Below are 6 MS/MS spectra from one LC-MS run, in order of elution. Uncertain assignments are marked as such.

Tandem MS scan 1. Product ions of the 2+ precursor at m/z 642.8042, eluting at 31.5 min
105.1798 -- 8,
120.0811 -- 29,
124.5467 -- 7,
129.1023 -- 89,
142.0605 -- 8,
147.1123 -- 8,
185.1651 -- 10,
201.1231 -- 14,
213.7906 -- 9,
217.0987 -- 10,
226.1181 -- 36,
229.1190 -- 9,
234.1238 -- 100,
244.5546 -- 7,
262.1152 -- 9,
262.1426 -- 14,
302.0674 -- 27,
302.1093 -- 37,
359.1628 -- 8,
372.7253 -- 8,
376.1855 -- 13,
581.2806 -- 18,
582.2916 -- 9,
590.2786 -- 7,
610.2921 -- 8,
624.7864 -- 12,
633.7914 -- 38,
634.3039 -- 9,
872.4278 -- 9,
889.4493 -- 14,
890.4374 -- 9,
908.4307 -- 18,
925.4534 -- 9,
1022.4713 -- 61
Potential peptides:
#1 NFYRPTENKD via the M+1 peak (0.65)
Annotated peaks:
105.1798 -- 8 n/a,
120.0811 -- 29 imm F,
124.5467 -- 7 n/a,
129.1023 -- 89 n/a,
142.0605 -- 8 n/a,
147.1123 -- 8 n/a,
185.1651 -- 10 n/a,
201.1231 -- 14 n/a,
213.7906 -- 9 n/a,
217.0987 -- 10 n/a,
226.1181 -- 36 n/a,
229.1190 -- 9 n/a,
234.1238 -- 100 a2,
244.5546 -- 7 n/a,
262.1152 -- 9 b2,
262.1426 -- 14 y2,
302.0674 -- 27 n/a,
302.1093 -- 37 n/a,
359.1628 -- 8 y3-17,
372.7253 -- 8 n/a,
376.1855 -- 13 y3,
581.2806 -- 18 b4,
582.2916 -- 9 n/a,
590.2786 -- 7 n/a,
610.2921 -- 8 n/a,
624.7864 -- 12 n/a,
633.7914 -- 38 prec-17(2+),
634.3039 -- 9 n/a,
872.4278 -- 9 n/a,
889.4493 -- 14 n/a,
890.4374 -- 9 n/a,
908.4307 -- 18 b7,
925.4534 -- 9 n/a,
1022.4713 -- 61 b8

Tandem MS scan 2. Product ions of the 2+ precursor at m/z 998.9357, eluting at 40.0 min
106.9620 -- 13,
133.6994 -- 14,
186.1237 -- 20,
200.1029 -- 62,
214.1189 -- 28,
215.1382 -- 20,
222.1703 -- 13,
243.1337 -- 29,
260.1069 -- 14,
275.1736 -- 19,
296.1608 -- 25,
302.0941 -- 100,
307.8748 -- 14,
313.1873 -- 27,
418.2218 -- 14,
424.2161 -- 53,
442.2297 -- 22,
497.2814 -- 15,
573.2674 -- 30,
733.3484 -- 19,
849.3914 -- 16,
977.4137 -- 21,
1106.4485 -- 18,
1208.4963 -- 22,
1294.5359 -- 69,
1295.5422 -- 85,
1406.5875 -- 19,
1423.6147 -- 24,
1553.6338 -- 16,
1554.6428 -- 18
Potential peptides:
#1 ELAQMQSTEEDSENQQK via the M+2 peak (0.99)
Chemical formula: C78H127N23O36S | Backbone bonds with an ion: 8 of 16 | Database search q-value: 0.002
Annotated peaks:
106.9620 -- 13 n/a,
133.6994 -- 14 n/a,
186.1237 -- 20 n/a,
200.1029 -- 62 n/a,
214.1189 -- 28 n/a,
215.1382 -- 20 a2,
222.1703 -- 13 n/a,
243.1337 -- 29 b2,
260.1069 -- 14 n/a,
275.1736 -- 19 y2,
296.1608 -- 25 b3-18,
302.0941 -- 100 n/a,
307.8748 -- 14 n/a,
313.1873 -- 27 int. LAQ,
418.2218 -- 14 n/a,
424.2161 -- 53 b4-18,
442.2297 -- 22 b4,
497.2814 -- 15 n/a,
573.2674 -- 30 b5,
733.3484 -- 19 y6,
849.3914 -- 16 n/a,
977.4137 -- 21 y8,
1106.4485 -- 18 y9,
1208.4963 -- 22 n/a,
1294.5359 -- 69 y11,
1295.5422 -- 85 y11 M+1,
1406.5875 -- 19 n/a,
1423.6147 -- 24 n/a,
1553.6338 -- 16 y13,
1554.6428 -- 18 y13 M+1

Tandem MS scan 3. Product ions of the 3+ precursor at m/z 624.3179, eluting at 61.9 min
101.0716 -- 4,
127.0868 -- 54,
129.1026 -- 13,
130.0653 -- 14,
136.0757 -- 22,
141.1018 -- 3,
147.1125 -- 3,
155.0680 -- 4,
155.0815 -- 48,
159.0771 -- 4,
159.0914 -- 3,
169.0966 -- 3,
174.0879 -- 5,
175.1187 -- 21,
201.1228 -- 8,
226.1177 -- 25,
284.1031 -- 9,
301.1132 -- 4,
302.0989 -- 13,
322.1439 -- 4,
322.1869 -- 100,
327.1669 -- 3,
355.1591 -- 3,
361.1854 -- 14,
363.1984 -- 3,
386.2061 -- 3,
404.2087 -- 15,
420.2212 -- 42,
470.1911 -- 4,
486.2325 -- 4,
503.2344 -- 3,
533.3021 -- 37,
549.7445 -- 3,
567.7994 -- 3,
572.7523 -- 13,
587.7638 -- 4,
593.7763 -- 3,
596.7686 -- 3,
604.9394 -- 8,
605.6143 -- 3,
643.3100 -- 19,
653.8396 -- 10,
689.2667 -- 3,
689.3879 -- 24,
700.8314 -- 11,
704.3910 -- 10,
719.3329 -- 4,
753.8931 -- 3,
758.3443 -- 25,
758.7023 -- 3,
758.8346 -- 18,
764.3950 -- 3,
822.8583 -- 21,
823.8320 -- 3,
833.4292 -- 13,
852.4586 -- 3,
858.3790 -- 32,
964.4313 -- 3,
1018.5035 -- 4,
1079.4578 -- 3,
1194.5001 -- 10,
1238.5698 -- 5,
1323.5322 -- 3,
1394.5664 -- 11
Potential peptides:
#1 DKPTM(+15.99)ITGASYGVLGTSR via the M+1 peak (0.85)
Chemical formula: C79H132N22O28S | Backbone bonds with an ion: 7 of 17 | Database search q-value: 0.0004
Annotated peaks:
101.0716 -- 4 n/a,
127.0868 -- 54 n/a,
129.1026 -- 13 n/a,
130.0653 -- 14 n/a,
136.0757 -- 22 imm Y,
141.1018 -- 3 n/a,
147.1125 -- 3 n/a,
155.0680 -- 4 n/a,
155.0815 -- 48 n/a,
159.0771 -- 4 n/a,
159.0914 -- 3 n/a,
169.0966 -- 3 n/a,
174.0879 -- 5 n/a,
175.1187 -- 21 y1,
201.1228 -- 8 n/a,
226.1177 -- 25 b2-18,
284.1031 -- 9 n/a,
301.1132 -- 4 n/a,
302.0989 -- 13 n/a,
322.1439 -- 4 n/a,
322.1869 -- 100 n/a,
327.1669 -- 3 n/a,
355.1591 -- 3 n/a,
361.1854 -- 14 n/a,
363.1984 -- 3 y3,
386.2061 -- 3 n/a,
404.2087 -- 15 n/a,
420.2212 -- 42 y4,
470.1911 -- 4 n/a,
486.2325 -- 4 n/a,
503.2344 -- 3 n/a,
533.3021 -- 37 y5,
549.7445 -- 3 n/a,
567.7994 -- 3 n/a,
572.7523 -- 13 n/a,
587.7638 -- 4 n/a,
593.7763 -- 3 n/a,
596.7686 -- 3 n/a,
604.9394 -- 8 n/a,
605.6143 -- 3 n/a,
643.3100 -- 19 n/a,
653.8396 -- 10 n/a,
689.2667 -- 3 n/a,
689.3879 -- 24 y7,
700.8314 -- 11 n/a,
704.3910 -- 10 n/a,
719.3329 -- 4 n/a,
753.8931 -- 3 n/a,
758.3443 -- 25 n/a,
758.7023 -- 3 n/a,
758.8346 -- 18 n/a,
764.3950 -- 3 n/a,
822.8583 -- 21 n/a,
823.8320 -- 3 n/a,
833.4292 -- 13 n/a,
852.4586 -- 3 y8,
858.3790 -- 32 n/a,
964.4313 -- 3 n/a,
1018.5035 -- 4 b10,
1079.4578 -- 3 n/a,
1194.5001 -- 10 n/a,
1238.5698 -- 5 b12,
1323.5322 -- 3 n/a,
1394.5664 -- 11 n/a

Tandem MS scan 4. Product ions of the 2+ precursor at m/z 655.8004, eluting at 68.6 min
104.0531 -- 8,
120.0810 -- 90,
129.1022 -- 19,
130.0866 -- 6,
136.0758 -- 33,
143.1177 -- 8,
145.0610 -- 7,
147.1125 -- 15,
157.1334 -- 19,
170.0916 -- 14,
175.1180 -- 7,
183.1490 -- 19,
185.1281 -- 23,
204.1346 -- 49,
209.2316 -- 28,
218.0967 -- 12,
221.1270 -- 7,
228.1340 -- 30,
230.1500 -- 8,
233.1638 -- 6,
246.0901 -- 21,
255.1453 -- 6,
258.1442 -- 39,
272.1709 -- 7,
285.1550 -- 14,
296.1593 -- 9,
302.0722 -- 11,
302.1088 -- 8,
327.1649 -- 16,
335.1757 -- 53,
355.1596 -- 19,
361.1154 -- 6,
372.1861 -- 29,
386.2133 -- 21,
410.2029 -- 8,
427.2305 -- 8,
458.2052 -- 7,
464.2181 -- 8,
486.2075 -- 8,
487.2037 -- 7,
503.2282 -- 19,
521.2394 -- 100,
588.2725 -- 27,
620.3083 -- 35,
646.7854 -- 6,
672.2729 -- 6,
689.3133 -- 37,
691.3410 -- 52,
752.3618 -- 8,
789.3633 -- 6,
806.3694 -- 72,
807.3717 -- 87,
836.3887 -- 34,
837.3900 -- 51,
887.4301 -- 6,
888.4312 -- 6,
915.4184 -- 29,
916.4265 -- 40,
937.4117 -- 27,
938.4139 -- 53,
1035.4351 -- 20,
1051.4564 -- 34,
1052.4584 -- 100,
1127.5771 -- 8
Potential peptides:
#1 SGINMDAVGEMGK via the M+2 peak (0.99)
Chemical formula: C52H89N15O20S2 | Backbone bonds with an ion: 11 of 12 | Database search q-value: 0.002
Annotated peaks:
104.0531 -- 8 imm M,
120.0810 -- 90 n/a,
129.1022 -- 19 y1-18,
130.0866 -- 6 y1-17,
136.0758 -- 33 n/a,
143.1177 -- 8 n/a,
145.0610 -- 7 b2,
147.1125 -- 15 y1,
157.1334 -- 19 n/a,
170.0916 -- 14 n/a,
175.1180 -- 7 n/a,
183.1490 -- 19 n/a,
185.1281 -- 23 n/a,
204.1346 -- 49 y2,
209.2316 -- 28 n/a,
218.0967 -- 12 n/a,
221.1270 -- 7 n/a,
228.1340 -- 30 int. AVG,
230.1500 -- 8 a3,
233.1638 -- 6 n/a,
246.0901 -- 21 n/a,
255.1453 -- 6 n/a,
258.1442 -- 39 b3,
272.1709 -- 7 n/a,
285.1550 -- 14 int. GIN,
296.1593 -- 9 n/a,
302.0722 -- 11 n/a,
302.1088 -- 8 n/a,
327.1649 -- 16 n/a,
335.1757 -- 53 y3,
355.1596 -- 19 b4-17,
361.1154 -- 6 int. NMD,
372.1861 -- 29 b4,
386.2133 -- 21 n/a,
410.2029 -- 8 n/a,
427.2305 -- 8 n/a,
458.2052 -- 7 n/a,
464.2181 -- 8 y4,
486.2075 -- 8 n/a,
487.2037 -- 7 n/a,
503.2282 -- 19 b5,
521.2394 -- 100 y5,
588.2725 -- 27 n/a,
620.3083 -- 35 y6,
646.7854 -- 6 n/a,
672.2729 -- 6 b7-17,
689.3133 -- 37 n/a,
691.3410 -- 52 y7,
752.3618 -- 8 n/a,
789.3633 -- 6 n/a,
806.3694 -- 72 y8,
807.3717 -- 87 y8 M+1,
836.3887 -- 34 n/a,
837.3900 -- 51 n/a,
887.4301 -- 6 n/a,
888.4312 -- 6 n/a,
915.4184 -- 29 n/a,
916.4265 -- 40 n/a,
937.4117 -- 27 y9,
938.4139 -- 53 y9 M+1,
1035.4351 -- 20 n/a,
1051.4564 -- 34 y10,
1052.4584 -- 100 y10 M+1,
1127.5771 -- 8 n/a

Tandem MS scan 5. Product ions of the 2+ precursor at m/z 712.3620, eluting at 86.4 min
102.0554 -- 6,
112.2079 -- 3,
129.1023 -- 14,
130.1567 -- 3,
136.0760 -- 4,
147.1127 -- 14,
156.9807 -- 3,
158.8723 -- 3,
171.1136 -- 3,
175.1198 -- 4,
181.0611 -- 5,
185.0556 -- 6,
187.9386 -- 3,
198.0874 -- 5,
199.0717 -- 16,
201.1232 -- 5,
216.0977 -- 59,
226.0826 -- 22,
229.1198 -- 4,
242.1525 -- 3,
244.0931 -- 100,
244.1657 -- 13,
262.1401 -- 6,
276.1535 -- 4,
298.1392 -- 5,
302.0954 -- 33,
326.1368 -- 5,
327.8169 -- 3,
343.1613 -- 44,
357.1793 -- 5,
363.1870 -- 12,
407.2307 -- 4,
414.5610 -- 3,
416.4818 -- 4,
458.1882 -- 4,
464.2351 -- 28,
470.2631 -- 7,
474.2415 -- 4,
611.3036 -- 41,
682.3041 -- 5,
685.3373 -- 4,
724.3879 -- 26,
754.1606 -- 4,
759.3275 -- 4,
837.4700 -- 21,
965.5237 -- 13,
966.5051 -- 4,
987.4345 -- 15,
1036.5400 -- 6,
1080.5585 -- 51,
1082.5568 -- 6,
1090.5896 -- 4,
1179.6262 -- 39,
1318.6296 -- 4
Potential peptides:
#1 NEVDQLLFTTDK via the M+1 peak (0.99)
Chemical formula: C62H99N15O23 | Backbone bonds with an ion: 10 of 11 | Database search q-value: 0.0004
Annotated peaks:
102.0554 -- 6 imm E,
112.2079 -- 3 n/a,
129.1023 -- 14 y1-18,
130.1567 -- 3 n/a,
136.0760 -- 4 n/a,
147.1127 -- 14 y1,
156.9807 -- 3 n/a,
158.8723 -- 3 n/a,
171.1136 -- 3 n/a,
175.1198 -- 4 n/a,
181.0611 -- 5 n/a,
185.0556 -- 6 n/a,
187.9386 -- 3 n/a,
198.0874 -- 5 n/a,
199.0717 -- 16 n/a,
201.1232 -- 5 int. EV-28,
216.0977 -- 59 a2,
226.0826 -- 22 b2-18,
229.1198 -- 4 int. EV,
242.1525 -- 3 n/a,
244.0931 -- 100 b2,
244.1657 -- 13 n/a,
262.1401 -- 6 y2,
276.1535 -- 4 n/a,
298.1392 -- 5 n/a,
302.0954 -- 33 n/a,
326.1368 -- 5 b3-17,
327.8169 -- 3 n/a,
343.1613 -- 44 b3,
357.1793 -- 5 int. DQL,
363.1870 -- 12 y3,
407.2307 -- 4 n/a,
414.5610 -- 3 n/a,
416.4818 -- 4 n/a,
458.1882 -- 4 b4,
464.2351 -- 28 y4,
470.2631 -- 7 int. DQLL,
474.2415 -- 4 n/a,
611.3036 -- 41 y5,
682.3041 -- 5 b6-17,
685.3373 -- 4 n/a,
724.3879 -- 26 y6,
754.1606 -- 4 n/a,
759.3275 -- 4 n/a,
837.4700 -- 21 y7,
965.5237 -- 13 y8,
966.5051 -- 4 n/a,
987.4345 -- 15 n/a,
1036.5400 -- 6 n/a,
1080.5585 -- 51 y9,
1082.5568 -- 6 n/a,
1090.5896 -- 4 n/a,
1179.6262 -- 39 y10,
1318.6296 -- 4 n/a

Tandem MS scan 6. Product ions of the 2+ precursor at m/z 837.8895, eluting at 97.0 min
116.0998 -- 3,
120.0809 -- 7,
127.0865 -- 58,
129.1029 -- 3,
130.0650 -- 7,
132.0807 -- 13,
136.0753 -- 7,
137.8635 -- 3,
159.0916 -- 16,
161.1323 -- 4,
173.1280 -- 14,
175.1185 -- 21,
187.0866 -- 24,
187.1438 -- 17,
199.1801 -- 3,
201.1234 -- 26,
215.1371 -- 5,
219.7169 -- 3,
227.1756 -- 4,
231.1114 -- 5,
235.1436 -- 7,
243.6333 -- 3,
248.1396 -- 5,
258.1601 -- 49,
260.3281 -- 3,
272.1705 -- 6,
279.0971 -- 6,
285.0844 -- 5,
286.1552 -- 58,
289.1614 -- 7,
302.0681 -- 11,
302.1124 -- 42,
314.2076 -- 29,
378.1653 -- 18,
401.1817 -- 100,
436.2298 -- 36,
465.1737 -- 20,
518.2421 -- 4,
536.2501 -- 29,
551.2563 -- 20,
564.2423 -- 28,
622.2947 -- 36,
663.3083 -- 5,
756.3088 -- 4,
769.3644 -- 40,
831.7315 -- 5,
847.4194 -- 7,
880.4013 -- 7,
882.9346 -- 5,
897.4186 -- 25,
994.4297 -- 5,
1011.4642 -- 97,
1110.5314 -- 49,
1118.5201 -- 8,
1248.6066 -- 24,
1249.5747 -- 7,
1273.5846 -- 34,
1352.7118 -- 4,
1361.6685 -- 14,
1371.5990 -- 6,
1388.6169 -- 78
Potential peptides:
#1 VWDYVNQFADFNR via the M+1 peak (0.99)
Chemical formula: C78H104N20O22 | Backbone bonds with an ion: 11 of 12 | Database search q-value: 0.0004
Annotated peaks:
116.0998 -- 3 n/a,
120.0809 -- 7 imm F,
127.0865 -- 58 n/a,
129.1029 -- 3 n/a,
130.0650 -- 7 n/a,
132.0807 -- 13 n/a,
136.0753 -- 7 imm Y,
137.8635 -- 3 n/a,
159.0916 -- 16 imm W,
161.1323 -- 4 n/a,
173.1280 -- 14 n/a,
175.1185 -- 21 y1,
187.0866 -- 24 n/a,
187.1438 -- 17 n/a,
199.1801 -- 3 n/a,
201.1234 -- 26 n/a,
215.1371 -- 5 n/a,
219.7169 -- 3 n/a,
227.1756 -- 4 n/a,
231.1114 -- 5 n/a,
235.1436 -- 7 n/a,
243.6333 -- 3 n/a,
248.1396 -- 5 n/a,
258.1601 -- 49 a2,
260.3281 -- 3 n/a,
272.1705 -- 6 n/a,
279.0971 -- 6 int. DY,
285.0844 -- 5 n/a,
286.1552 -- 58 b2,
289.1614 -- 7 y2,
302.0681 -- 11 n/a,
302.1124 -- 42 int. WD,
314.2076 -- 29 n/a,
378.1653 -- 18 int. DYV,
401.1817 -- 100 b3,
436.2298 -- 36 y3,
465.1737 -- 20 int. WDY,
518.2421 -- 4 n/a,
536.2501 -- 29 a4,
551.2563 -- 20 y4,
564.2423 -- 28 b4,
622.2947 -- 36 y5,
663.3083 -- 5 b5,
756.3088 -- 4 n/a,
769.3644 -- 40 y6,
831.7315 -- 5 n/a,
847.4194 -- 7 n/a,
880.4013 -- 7 y7-17,
882.9346 -- 5 n/a,
897.4186 -- 25 y7,
994.4297 -- 5 y8-17,
1011.4642 -- 97 y8,
1110.5314 -- 49 y9,
1118.5201 -- 8 n/a,
1248.6066 -- 24 n/a,
1249.5747 -- 7 n/a,
1273.5846 -- 34 y10,
1352.7118 -- 4 n/a,
1361.6685 -- 14 n/a,
1371.5990 -- 6 y11-17,
1388.6169 -- 78 y11

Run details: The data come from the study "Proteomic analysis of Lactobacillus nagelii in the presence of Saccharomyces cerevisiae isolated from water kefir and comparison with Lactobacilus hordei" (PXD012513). Label-free proteomics of water kefir lactic acid bacteria (Lactobacillus nagelii and Lactobacillus hordei) grown alone or in co-culture with Saccharomyces cerevisiae, to predict metabolic exchange between bacteria and yeast. Cultures were grown in water kefir medium for 10 h in triplicate; this dataset holds a single-culture L. hordei run. Sample details: organism: Liquorilactobacillus hordei; strain: TMW 1.1822; material: whole culture cells; treatment: none (single culture); time: 10 hour; medium: water kefir medium. The proteins had been digested by trypsin. Which instrument and fragmentation? Q Exactive HF and HCD.